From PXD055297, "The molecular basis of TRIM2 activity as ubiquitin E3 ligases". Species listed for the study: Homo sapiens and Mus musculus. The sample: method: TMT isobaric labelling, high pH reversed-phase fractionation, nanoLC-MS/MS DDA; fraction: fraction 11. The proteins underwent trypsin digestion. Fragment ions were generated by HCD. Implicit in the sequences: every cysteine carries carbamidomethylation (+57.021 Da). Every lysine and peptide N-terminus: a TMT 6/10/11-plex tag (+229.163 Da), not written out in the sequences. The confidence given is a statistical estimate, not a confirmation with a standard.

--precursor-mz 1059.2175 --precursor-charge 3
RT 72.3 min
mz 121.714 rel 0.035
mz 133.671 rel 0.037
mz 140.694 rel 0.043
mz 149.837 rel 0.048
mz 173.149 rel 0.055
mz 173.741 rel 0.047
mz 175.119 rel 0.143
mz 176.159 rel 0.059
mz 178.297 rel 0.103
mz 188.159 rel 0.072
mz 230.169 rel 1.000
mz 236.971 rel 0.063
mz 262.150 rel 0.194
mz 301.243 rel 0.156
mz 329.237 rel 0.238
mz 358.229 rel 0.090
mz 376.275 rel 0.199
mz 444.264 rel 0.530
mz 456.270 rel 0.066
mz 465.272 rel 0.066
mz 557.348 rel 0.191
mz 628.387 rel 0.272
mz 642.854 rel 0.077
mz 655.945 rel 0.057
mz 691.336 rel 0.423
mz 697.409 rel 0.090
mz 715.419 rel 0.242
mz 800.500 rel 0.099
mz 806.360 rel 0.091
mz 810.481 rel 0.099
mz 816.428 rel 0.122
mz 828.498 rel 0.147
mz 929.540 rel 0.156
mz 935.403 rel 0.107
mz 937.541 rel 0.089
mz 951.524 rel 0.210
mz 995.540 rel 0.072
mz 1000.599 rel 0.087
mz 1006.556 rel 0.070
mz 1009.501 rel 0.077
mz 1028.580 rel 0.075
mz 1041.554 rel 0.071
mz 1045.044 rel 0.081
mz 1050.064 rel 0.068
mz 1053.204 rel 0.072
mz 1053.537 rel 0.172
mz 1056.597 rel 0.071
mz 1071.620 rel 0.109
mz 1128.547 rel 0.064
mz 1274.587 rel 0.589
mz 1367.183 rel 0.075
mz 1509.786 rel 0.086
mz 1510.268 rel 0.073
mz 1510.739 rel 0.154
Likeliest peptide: VDLASLTAASQEEKPIEEDATQESR
Match confidence: confident
Next best: nothing close
Modified residues: only the fixed ones
Matched intensity: 73%
Bond coverage: 18 of 24
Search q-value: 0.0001
Species: Mus musculus
Observed mass: 3174.631 Da
Order taken from the database: Q11-E13, P15-I16, A20-E23
Matched peaks: 175.119 (y1+), 262.150 (y2+), 691.336 (y6+), 806.360 (y7+), 935.403 (y8+), 1274.587 (y11+), 816.428 (y12++), 1009.501 (y15++), 329.237 (b1+), 444.264 (b2+), 557.348 (b3+), 628.387 (b4+), 715.419 (b5+), 828.498 (b6+), 929.540 (b7+), 1000.599 (b8+), 1071.620 (b9+), 951.524 (b14++), 1056.597 (b16++), 697.409 (b5-H2O+), 810.481 (b6-H2O+), 301.243 (a1+), 800.500 (a6+), 1053.204 (precursor-H2O+++), 1053.537 (precursor-NH3+++), 230.169 (tag ion)